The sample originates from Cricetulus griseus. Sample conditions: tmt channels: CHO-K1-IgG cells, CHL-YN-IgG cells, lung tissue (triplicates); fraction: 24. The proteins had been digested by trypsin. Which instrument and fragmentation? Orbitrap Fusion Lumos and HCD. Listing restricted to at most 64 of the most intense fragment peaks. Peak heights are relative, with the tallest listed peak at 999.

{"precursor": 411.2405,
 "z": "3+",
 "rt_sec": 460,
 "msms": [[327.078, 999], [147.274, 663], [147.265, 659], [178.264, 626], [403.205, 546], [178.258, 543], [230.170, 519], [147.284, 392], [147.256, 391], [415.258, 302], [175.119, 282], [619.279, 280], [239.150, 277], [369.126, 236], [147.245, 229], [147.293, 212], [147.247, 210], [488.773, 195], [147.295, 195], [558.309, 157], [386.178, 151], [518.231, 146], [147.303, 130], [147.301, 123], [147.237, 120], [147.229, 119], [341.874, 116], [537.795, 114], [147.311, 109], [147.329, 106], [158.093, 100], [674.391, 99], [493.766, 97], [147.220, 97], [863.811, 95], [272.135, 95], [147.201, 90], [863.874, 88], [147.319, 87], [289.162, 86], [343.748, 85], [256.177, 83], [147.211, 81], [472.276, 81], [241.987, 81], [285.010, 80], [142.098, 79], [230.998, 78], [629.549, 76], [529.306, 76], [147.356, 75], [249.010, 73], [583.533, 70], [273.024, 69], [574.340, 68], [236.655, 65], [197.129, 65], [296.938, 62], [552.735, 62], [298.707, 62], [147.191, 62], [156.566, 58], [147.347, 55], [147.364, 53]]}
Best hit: VRK(tmt)TDNNR
How sure: 99%
Competing matches: none found
PTMs: a TMT 6/10/11-plex tag on K3 | Theoretical neutral mass: 1230.6996 Da | Share of listed intensity explained: 30% | Bond coverage: 6 of 7 | Source protein: T-complex protein 1 subunit gamma (Cct3, G3HG83) | Position in protein: 315-322 | Protein's organism: Cricetulus griseus | Residues whose order the peaks leave open: V1-R2
Labelled peaks:
  158.09 y1-NH3
  175.12 y1
  230.17 intact tag
  239.15 b2-NH3
  256.18 b2
  272.14 y2-NH3
  289.16 y2
  298.71 b3-NH3^2+
  386.18 y3-NH3
  403.21 y3
  415.26 b5^2+
  472.28 b6^2+
  488.77 y6^2+
  518.23 y4
  529.31 b7^2+
  558.31 y7-NH3^2+
  574.34 K(tmt)TD internal
  619.28 y5